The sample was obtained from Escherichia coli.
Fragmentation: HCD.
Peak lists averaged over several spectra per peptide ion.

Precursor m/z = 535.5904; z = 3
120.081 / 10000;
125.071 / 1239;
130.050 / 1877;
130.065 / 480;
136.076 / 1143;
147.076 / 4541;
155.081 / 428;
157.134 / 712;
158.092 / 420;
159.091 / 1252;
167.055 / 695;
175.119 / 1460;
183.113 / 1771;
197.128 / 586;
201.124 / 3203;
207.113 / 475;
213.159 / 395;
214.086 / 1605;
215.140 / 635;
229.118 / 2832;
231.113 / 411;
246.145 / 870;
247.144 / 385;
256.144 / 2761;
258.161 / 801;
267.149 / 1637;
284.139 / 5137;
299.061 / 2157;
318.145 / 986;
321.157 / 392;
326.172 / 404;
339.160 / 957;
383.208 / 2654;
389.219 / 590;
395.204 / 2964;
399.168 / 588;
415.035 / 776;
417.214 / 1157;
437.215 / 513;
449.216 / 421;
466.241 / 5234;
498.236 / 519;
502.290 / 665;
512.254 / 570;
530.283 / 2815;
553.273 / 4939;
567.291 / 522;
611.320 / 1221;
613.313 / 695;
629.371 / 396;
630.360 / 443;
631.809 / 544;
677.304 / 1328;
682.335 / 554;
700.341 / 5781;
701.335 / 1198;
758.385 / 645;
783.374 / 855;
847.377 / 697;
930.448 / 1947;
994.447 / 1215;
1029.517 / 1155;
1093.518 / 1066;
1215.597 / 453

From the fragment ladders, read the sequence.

Taking the precursor at m/z 535.5904 with its charge of 3+, we get a neutral mass of 1603.749 Da.

Start at 19.018 (water plus a proton) and follow the y series from the C-terminus:
y1 175.119: +156.101 = R
y3 395.204: +220.085 = a gap (could be G + Y, in either order)
y4 466.241: +71.037 = A
y5 553.273: +87.032 = S
y6 700.341: +147.068 = F
y7 847.377: +147.036 = M(+15.99)
y8 994.447: +147.070 = F
y9 1093.518: +99.071 = V
Final y -> MH+: 511.24 = an unread stretch

Beginning at a proton (1.007), read the b ions from the N-terminus:
b2 229.118: +228.111 = a gap (could be D + L/I, or E + V, or M + P, in either order)
b3 326.172: +97.054 = P
b4 512.254: +186.082 = W
b5 611.320: +99.066 = V
b6 758.385: +147.065 = F

These steps get as far as [gap 228.111]PWVFM(ox)FSA[gap 220.085]R, leaving the gaps open.

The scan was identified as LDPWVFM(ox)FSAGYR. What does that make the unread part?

228.111 Da is LD, whose residues add up to 228.111.
220.085 Da is GY, whose residues add up to 220.085.
The peptide's calculated mass is 1603.749 Da.

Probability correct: 0.99
Peaks accounted for: 120.08 (imm(F)); 136.08 (imm(Y)); 158.09 (y_1-NH3); 159.09 (imm(W)); 175.12 (y_1); 201.12 (a_2); 229.12 (b_2); 247.14 (internal VF); 256.14 (internal PW-CO); 284.14 (internal PW); 321.16 (y_2-NH3); 326.17 (b_3); 383.21 (internal PWV); 395.20 (y_3); 399.17 (internal DPW); 449.22 (y_4-NH3); 466.24 (y_4); 498.24 (internal DPWV); 512.25 (b_4); 530.28 (internal PWVF); 553.27 (y_5); 611.32 (b_5); 677.30 (internal PWVFM(ox)); 682.34 (y_6-H2O); 700.34 (y_6); 701.34 (y_6 M+1); 758.39 (b_6); 783.37 (y_7-CH4SO); 847.38 (y_7); 930.45 (y_8-CH4SO); 994.45 (y_8); 1029.52 (y_9-CH4SO); 1093.52 (y_9); 1215.60 (y_10-CH4SO)